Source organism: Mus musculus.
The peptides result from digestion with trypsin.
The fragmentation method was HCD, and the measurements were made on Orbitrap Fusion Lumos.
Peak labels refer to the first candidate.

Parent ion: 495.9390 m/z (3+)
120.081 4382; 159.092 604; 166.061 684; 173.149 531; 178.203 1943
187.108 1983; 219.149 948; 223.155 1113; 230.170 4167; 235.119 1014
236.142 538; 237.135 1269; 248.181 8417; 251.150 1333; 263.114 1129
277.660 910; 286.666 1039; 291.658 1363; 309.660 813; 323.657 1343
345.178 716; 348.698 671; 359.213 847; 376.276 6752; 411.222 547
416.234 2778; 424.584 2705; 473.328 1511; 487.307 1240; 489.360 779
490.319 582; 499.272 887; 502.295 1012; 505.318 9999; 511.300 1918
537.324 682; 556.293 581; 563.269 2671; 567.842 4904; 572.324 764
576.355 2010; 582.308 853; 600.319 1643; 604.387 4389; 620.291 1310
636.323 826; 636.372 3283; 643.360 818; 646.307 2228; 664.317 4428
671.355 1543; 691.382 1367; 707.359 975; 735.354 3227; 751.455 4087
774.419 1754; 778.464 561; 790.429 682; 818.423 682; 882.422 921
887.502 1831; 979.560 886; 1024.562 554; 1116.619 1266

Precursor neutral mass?
Neutral mass = 3 × (m/z − 1.00728) = 1484.795 Da.

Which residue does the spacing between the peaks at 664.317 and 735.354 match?
Observed difference: 71.037. Matching residue: alanine (A). Residue mass: 71.037.

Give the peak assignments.
120.081 is imm F | 230.170 is tag ion | 359.213 is b1 | 376.276 is y1 | 416.234 is b2 | 487.307 is y2-H2O | 499.272 is b3-CH4SO | 505.318 is y2 | 563.269 is b3 | 600.319 is b4-CH4SO | 604.387 is y3 | 636.323 is a4 | 646.307 is b4-H2O | 664.317 is b4 | 671.355 is b5-CH4SO | 707.359 is a5 | 735.354 is b5 | 751.455 is y4 | 818.423 is b6-CH4SO | 882.422 is b6

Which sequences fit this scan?
[TMT6plex]-EGM[Oxidation]TAFVEK[TMT6plex] (0.99)

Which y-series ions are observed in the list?
y1, y2, y3 and y4.

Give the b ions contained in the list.
b1, b2, b3, b4, b5 and b6.

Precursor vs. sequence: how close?
Compared with the calculated m/z (495.9390), the error amounts to +0.1 ppm.